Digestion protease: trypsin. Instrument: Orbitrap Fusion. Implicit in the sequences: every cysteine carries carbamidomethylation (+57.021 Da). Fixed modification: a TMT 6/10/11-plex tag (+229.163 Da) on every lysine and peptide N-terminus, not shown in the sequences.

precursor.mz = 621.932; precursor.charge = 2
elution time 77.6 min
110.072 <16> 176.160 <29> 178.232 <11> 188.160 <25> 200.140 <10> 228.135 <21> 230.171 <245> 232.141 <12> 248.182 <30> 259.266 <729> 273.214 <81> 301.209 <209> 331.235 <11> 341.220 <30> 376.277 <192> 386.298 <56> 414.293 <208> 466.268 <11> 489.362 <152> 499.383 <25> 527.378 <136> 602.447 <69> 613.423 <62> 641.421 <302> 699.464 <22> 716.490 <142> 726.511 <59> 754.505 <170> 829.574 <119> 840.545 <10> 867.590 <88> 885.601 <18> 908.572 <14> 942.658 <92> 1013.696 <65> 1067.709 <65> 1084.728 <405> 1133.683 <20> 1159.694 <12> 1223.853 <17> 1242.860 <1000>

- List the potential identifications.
  ALLNIIK
Certainty: highly likely
Competing matches: ALINILK, less likely

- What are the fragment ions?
  376.277 -> y1, 489.362 -> y2, 602.447 -> y3, 716.490 -> y4, 829.574 -> y5, 942.658 -> y6, 301.209 -> b1, 414.293 -> b2, 527.378 -> b3, 641.421 -> b4, 754.505 -> b5, 867.590 -> b6, 699.464 -> y4-NH3, 273.214 -> a1, 386.298 -> a2, 499.383 -> a3, 726.511 -> a5, 613.423 -> precursor-NH3++, 1242.860 -> precursor, 200.140 -> internal-LN-CO, 228.135 -> internal-LN, 341.220 -> internal-LLN, 230.171 -> intact tag

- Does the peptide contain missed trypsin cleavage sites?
  Zero.

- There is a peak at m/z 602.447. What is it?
  The signal at m/z 602.447 corresponds to y3, namely the last 3 residues (IIK), charge 1+.